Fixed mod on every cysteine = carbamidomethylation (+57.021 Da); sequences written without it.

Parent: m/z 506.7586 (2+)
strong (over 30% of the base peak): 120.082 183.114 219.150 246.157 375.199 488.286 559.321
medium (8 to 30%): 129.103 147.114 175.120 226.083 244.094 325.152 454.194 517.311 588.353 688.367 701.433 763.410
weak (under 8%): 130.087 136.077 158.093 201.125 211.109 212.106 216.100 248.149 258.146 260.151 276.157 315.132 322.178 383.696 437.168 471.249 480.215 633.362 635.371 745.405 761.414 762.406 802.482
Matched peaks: 175.120 [y1]; 246.157 [y2]; 375.199 [y3]; 488.286 [y4]; 559.321 [y5]; 688.367 [y6]; 211.109 [b2]; 325.152 [b3]; 454.194 [b4]; 158.093 [y1-17]; 437.168 [b4-17]; 183.114 [a2]; 216.100 [internal NE-28]; 226.083 [internal NE-18]; 244.094 [internal NE]; 315.132 [internal NEA]
Top hit: (-17.03)-QVNEAIEAR
Posterior probability: 99%
Theoretical neutral mass: 1011.4985 Da
Backbone bonds with an ion: 7 of 8
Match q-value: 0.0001
Residues the ladder does not order: Q1-V2

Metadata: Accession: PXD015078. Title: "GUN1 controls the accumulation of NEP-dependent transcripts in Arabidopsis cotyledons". The sample was obtained from Arabidopsis thaliana. Sample details: strain: Col-0; genotype: wild type; material: seedlings (cotyledons); treatment: none (no lincomycin); time: 6 days after sowing; extract: soluble protein fraction. enzyme=trypsin. These spectra were measured on Q Exactive.